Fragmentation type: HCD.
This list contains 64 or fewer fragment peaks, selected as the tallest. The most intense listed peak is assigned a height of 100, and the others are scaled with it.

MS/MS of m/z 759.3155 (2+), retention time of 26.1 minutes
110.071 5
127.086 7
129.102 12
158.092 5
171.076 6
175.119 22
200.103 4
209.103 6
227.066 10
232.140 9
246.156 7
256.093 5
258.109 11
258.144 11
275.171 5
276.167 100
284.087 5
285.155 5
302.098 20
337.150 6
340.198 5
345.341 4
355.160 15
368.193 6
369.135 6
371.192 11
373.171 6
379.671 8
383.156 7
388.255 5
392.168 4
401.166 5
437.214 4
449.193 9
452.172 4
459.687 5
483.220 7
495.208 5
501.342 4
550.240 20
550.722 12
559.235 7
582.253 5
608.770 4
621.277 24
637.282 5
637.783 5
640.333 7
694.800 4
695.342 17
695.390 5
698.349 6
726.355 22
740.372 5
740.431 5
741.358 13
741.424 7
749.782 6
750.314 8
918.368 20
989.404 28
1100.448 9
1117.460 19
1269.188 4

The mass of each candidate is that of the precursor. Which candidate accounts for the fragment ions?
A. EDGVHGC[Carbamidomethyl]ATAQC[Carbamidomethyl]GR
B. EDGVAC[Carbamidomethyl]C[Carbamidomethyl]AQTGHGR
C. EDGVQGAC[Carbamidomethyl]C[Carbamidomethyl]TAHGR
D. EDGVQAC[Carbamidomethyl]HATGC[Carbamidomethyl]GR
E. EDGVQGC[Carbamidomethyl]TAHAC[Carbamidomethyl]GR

The answer is D. Matched b and y fragment ions: 10 for A, 10 for B, 11 for C, 18 for D and 13 for E.

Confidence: 0.99
Fragment annotation:
* 110.071 = imm. H
* 158.092 = y1-NH3
* 175.119 = y1
* 200.103 = int(QA)
* 209.103 = int(HA)
* 227.066 = b2-H2O
* 232.140 = y2
* 284.087 = b3-H2O
* 285.155 = int(GVQ)
* 302.098 = b3
* 369.135 = int(AC[Carbamidomethyl]H)
* 373.171 = a4
* 379.671 = y7++
* 383.156 = b4-H2O
* 392.168 = y3
* 401.166 = b4
* 449.193 = y4
* 459.687 = y8++
* 495.208 = y9++
* 550.240 = y5
* 550.722 = y10-NH3++
* 559.235 = y10++
* 582.253 = b6-H2O
* 608.770 = y11++
* 621.277 = y6
* 637.282 = y12++
* 637.783 = y12++ isotope
* 694.800 = y13++
* 750.314 = precursor-H2O++
* 918.368 = y8
* 989.404 = y9
* 1117.460 = y10